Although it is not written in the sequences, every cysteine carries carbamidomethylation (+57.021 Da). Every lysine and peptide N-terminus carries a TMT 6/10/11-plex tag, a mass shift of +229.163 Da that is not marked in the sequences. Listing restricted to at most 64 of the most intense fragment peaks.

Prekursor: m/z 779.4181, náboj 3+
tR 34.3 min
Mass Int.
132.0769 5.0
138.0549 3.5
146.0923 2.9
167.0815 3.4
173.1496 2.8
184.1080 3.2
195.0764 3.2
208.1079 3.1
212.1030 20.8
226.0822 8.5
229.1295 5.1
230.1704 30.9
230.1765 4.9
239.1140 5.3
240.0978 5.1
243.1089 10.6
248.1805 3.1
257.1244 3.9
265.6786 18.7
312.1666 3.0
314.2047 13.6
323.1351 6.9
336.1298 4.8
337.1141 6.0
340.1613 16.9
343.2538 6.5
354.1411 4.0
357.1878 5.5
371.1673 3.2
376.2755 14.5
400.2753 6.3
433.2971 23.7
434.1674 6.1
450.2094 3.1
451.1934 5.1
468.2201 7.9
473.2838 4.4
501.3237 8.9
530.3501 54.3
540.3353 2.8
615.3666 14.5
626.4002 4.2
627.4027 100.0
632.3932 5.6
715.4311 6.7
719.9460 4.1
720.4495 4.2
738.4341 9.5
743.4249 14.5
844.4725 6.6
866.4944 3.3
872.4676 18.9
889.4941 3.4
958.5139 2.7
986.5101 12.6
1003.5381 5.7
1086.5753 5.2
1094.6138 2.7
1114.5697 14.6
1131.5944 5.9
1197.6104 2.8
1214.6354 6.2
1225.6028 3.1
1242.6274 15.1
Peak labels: 376.2755 = y1; 433.2971 = y2; 530.3501 = y3; 265.6786 = y3++; 627.4027 = y4; 314.2047 = y4++; 1094.6138 = y8; 343.2538 = b1; 400.2753 = b2; 501.3237 = b3; 615.3666 = b4; 743.4249 = b5; 872.4676 = b6; 986.5101 = b7; 1114.5697 = b8; 1242.6274 = b9; 738.4341 = y5-NH3; 866.4944 = y6-NH3; 1225.6028 = b9-NH3; 715.4311 = a5; 844.4725 = a6; 958.5139 = a7; 1086.5753 = a8; 1214.6354 = a9; 184.1080 = PN-CO internal; 212.1030 = PN internal; 229.1295 = QQ-CO internal; 243.1089 = NQ internal; 257.1244 = QQ internal; 340.1613 = QPN internal; 371.1673 = NQQ internal; 468.2201 = NQQP internal; 230.1704 = intact tag
Peptide candidates:
* LGTNQENQQPNQQPPGK - 0.99
Mods: only the fixed ones | Elemental formula: C93[13C]8H164N28[15N]2O33 | Theoretical neutral mass: 2335.2286 Da | Mass error: +1.6 ppm | Matched intensity: 78% | Protein match: Kinesin-like protein KIF20A (KIF20A, O95235) | Location: 830-846 | Protein's organism: Homo sapiens

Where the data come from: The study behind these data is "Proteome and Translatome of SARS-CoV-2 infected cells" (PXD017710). The sample was obtained from Homo sapiens. Experimental condition: run type: fraction series; material: cells; fraction: 4. Enzyme used for proteolysis: trypsin. Spectra were recorded on Q Exactive HF using HCD fragmentation.